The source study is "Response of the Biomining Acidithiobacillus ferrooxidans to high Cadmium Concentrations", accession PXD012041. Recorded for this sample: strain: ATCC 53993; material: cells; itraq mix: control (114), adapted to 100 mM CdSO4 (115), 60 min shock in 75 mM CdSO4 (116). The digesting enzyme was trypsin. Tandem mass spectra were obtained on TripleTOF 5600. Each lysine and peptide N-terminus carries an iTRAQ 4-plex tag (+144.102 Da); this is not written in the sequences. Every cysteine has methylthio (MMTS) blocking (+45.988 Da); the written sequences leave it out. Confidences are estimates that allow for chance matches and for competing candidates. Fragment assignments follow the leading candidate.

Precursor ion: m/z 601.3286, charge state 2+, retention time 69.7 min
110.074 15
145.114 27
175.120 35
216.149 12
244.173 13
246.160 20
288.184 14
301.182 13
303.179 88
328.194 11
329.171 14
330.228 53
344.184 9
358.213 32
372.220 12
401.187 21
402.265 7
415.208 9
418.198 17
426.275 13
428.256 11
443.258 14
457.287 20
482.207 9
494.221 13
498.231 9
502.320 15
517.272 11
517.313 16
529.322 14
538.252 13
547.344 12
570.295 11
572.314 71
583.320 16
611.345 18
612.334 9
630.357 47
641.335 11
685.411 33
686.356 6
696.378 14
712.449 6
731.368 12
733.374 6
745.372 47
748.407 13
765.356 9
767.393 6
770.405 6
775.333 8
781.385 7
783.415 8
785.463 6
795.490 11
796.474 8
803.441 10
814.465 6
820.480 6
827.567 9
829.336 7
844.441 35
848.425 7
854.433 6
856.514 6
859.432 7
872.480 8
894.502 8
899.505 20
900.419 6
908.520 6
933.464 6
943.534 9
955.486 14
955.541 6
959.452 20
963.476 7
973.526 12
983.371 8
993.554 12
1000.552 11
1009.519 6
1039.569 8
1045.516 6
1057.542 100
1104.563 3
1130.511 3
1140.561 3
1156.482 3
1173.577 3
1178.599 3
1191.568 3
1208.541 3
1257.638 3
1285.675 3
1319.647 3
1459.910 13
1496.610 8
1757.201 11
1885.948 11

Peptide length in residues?
Residue count: 11.

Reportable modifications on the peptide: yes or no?
No, nothing to report.

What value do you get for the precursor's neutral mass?
Using (m/z − 1.00728) × 2, the mass is 1200.643 Da.

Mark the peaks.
{"y_1+": 175.120, "y_2+": 246.160, "y_3+": 303.179, "a_3+": 330.228, "y_4+": 418.198, "b_4+": 457.287, "y_5+": 517.272, "b_5+": 572.314, "y_6+": 630.357, "b_6+": 685.411, "y_7+": 745.372, "y_8+": 844.441, "b_8+": 899.505, "y_9+": 943.534, "y_10+": 1000.552}

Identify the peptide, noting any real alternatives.
GGVVDIVDGAR - confident, 99%

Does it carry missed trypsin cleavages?
No missed cleavages.